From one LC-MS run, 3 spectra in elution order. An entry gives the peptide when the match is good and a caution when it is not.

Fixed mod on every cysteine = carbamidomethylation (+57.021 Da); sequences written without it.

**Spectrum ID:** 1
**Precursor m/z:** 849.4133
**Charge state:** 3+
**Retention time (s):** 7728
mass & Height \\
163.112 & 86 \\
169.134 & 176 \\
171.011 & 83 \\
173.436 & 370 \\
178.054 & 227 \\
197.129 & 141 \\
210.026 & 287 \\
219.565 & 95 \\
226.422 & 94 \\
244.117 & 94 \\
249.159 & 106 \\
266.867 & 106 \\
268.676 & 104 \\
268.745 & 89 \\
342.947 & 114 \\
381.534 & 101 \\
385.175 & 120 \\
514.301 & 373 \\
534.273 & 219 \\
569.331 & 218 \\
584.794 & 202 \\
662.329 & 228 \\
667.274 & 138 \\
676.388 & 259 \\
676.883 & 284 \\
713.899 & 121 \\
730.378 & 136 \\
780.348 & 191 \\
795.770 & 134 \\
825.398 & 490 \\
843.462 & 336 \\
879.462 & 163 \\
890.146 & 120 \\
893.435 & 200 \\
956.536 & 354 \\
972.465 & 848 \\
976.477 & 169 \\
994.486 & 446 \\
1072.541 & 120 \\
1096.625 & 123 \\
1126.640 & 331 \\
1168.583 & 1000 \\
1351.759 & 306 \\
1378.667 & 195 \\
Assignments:
534.273  y4
662.329  y5
825.398  y6
972.465  y7
1168.583  y9
584.794  y9(2+)
667.274  b6
780.348  b7
893.435  b8
994.486  b9
1378.667  b13
976.477  b9-H2O
169.134  internal-PV-CO
197.129  internal-PV
385.175  internal-PASE
Shortlist:
- DPSETHILTPASEPVFYQVMER, good
PTMs: none
Molecular formula: C113H172N28O37S
Precursor mass error: +0.9 ppm
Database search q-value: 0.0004

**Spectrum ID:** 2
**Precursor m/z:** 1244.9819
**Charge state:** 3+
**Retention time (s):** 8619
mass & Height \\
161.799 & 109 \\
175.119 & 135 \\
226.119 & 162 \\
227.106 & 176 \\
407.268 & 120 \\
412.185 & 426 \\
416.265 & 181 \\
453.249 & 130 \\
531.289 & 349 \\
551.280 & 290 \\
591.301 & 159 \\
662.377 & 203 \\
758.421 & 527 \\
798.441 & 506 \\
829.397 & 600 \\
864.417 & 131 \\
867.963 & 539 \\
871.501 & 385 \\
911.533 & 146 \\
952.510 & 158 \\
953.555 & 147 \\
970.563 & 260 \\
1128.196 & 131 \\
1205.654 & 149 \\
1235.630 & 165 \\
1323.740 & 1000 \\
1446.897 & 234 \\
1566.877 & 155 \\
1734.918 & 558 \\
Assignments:
175.119  y1
416.265  y3
531.289  y4
758.421  y6
871.501  y7
970.563  y8
1323.740  y11
662.377  y11(2+)
1734.918  y16
867.963  y16(2+)
829.397  b7
953.555  y8-NH3
226.119  internal-PQ
407.268  internal-PPLV
412.185  internal-ADPQ
453.249  internal-PQQV
551.280  internal-PEPNL
Shortlist:
- FMPEPNLPPLVLYDATSLPAGADPQQVINIDQIR, good
PTMs: none
Molecular formula: C169H266N42O51S
Precursor mass error: +0.2 ppm
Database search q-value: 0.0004

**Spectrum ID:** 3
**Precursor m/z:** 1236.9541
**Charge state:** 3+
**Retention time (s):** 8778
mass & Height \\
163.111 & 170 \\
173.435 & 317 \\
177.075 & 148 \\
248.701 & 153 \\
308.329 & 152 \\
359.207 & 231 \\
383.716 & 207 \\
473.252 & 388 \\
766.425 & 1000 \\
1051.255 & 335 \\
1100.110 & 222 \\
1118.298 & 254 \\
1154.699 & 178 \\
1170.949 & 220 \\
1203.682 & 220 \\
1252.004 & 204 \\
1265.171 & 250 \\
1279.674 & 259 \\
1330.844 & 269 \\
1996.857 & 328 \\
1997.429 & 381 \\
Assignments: no ion series assigned
Shortlist: unknown

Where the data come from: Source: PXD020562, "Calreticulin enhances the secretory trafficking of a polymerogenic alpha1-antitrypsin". This sample is of Homo sapiens origin. Conditions of this sample: strain: Huh7.5; material: hepatoma cells; treatment: transfected with eYFP-ATZ; extract: GFP-Trap pull-down of eYFP-ATZ. Digest: trypsin. The experiment used HCD for fragmentation.